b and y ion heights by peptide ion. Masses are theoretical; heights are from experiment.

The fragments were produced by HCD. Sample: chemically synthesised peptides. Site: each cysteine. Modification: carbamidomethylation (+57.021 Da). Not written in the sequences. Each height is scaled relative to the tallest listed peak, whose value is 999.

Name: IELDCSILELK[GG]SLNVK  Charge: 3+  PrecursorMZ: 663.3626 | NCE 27
147.1128	160	y1
243.1339	789	b2
246.1812	70	y2
356.2180	100	b3
360.2242	150	y3
401.7427	70	y6(2+)
458.2847	120	y7(2+)
471.2449	40	b4
473.3082	70	y4
522.8060	50	y8(2+)
560.3402	380	y5
579.3481	110	y9(2+)
679.4061	50	y11(2+)
718.3076	120	b6
759.4214	190	y12(2+)
802.4781	310	y6
816.9349	340	y13(2+)
831.3917	210	b7
873.4769	999	y14(2+)
915.5622	260	y7
937.9982	440	y15(2+)
944.4758	80	b8
1044.6047	300	y8
1073.5183	70	b9
1157.6888	290	y9
1186.6024	50	b10
1270.7729	50	y10

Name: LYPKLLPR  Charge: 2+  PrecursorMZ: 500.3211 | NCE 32
175.1190	20	y1
272.1717	50	y2
277.1547	70	b2
313.7210	90	y5(2+)
362.2474	999	y6(2+)
385.2558	110	y3
443.7791	130	y7(2+)
498.3398	500	y4
626.4348	200	y5
723.4875	879	y6
886.5509	20	y7

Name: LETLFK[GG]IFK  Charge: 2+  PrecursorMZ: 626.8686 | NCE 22
147.1128	140	y1
243.1339	619	b2
294.1812	140	y2
344.1816	260	b3
407.2653	120	y3
457.2657	60	b4
505.8053	370	y7(2+)
570.3266	150	y8(2+)
604.3341	80	b5
649.4032	190	y4
796.4716	529	y5
846.4720	80	b6
909.5557	240	y6
959.5560	170	b7
1010.6033	999	y7
1106.6245	140	b8
1139.6459	70	y8